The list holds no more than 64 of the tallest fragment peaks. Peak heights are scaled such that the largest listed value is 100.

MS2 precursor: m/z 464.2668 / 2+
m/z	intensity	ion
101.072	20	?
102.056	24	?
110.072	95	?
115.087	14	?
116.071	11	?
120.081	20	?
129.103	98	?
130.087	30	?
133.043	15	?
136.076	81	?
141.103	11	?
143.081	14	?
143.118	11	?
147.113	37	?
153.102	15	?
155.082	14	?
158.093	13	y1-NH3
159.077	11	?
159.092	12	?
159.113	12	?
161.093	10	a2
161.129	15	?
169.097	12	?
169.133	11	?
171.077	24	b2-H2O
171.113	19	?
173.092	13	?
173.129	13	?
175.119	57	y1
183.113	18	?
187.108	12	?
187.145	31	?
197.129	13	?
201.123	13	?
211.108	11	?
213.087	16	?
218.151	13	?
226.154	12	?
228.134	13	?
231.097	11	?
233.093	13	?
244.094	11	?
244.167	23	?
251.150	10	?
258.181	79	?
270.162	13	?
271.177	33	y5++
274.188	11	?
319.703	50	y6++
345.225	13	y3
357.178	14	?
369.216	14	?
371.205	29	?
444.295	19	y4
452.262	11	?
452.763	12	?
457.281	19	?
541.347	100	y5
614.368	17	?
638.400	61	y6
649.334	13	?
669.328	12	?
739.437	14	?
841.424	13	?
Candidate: TSTPPVIGR
Certainty: 99%
Monoisotopic mass: 926.5185 Da; Error: +0.6 ppm; Bond coverage: 5 of 8; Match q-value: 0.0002; Protein: Arf GTPase-activating protein (NCU08811, Q7S8S4); Protein positions: 177-185; Measured neutral mass: 926.519 Da; Residues whose order the peaks leave open: T1-T3, I7-G8

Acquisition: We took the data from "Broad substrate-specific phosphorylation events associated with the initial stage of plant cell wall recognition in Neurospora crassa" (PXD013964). The sample comes from Neurospora crassa. Sample conditions: strain: FGSC 2489; genotype: wild type; medium: Vogel's salts, pre-grown on 2% sucrose; treatment: D-galacturonic acid + L-rhamnose; dose: 1 mM each; time: 2 minute. The peptides result from digestion with trypsin. The instrument used was Q Exactive.